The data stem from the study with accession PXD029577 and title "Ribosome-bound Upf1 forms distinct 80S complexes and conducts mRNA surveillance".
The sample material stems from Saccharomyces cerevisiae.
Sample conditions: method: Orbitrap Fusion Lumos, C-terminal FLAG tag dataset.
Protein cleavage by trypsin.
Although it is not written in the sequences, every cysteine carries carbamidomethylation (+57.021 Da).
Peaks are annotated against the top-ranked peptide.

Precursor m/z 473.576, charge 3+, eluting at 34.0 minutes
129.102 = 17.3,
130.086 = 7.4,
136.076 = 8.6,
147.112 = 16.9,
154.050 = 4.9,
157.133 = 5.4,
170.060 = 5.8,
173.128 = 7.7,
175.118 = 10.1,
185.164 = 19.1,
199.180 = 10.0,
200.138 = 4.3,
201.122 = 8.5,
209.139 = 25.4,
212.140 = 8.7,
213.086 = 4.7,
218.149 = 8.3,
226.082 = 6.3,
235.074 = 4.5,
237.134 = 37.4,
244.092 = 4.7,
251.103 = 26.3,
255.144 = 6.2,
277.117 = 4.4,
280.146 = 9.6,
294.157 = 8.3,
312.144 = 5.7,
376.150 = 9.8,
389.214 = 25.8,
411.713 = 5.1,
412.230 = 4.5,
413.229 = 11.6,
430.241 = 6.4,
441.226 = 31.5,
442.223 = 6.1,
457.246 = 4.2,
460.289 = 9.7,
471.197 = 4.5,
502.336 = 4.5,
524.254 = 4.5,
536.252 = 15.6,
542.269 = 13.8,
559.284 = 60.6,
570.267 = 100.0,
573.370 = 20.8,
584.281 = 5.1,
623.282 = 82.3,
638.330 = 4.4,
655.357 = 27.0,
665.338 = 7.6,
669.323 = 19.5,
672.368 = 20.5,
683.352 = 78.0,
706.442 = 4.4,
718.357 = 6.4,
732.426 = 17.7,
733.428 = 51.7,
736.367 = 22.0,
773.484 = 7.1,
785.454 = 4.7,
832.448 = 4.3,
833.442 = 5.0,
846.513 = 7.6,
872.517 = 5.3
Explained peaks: 147.112 is y1+ | 218.149 is y2+ | 389.214 is y4+ | 536.252 is y5+ | 623.282 is y6+ | 312.144 is y6++ | 736.367 is y7+ | 237.134 is b2+ | 294.157 is b3+ | 441.226 is b4+ | 570.267 is b5+ | 683.352 is b6+ | 129.102 is y1-H2O+ | 130.086 is y1-NH3+ | 200.138 is y2-H2O+ | 201.122 is y2-NH3+ | 559.284 is y6-CH4SO+ | 280.146 is y6-CH4SO++ | 672.368 is y7-CH4SO+ | 718.357 is y7-H2O+ | 785.454 is y8-CH4SO+ | 665.338 is b6-H2O+ | 209.139 is a2+ | 413.229 is a4+ | 542.269 is a5+ | 655.357 is a6+ | 235.074 is internal-SM(ox) | 277.117 is internal-FE
Call: HVGFELLSM(ox)GNAK (confidence 0.99)
Monoisotopic mass: 1417.7024 Da; Bonds covered: 10 of 12; From protein: Signal recognition particle subunit SRP72 (SRP72, P38688); Location: 467-479; Protein's organism: Saccharomyces cerevisiae; Neutral mass: 1417.706 Da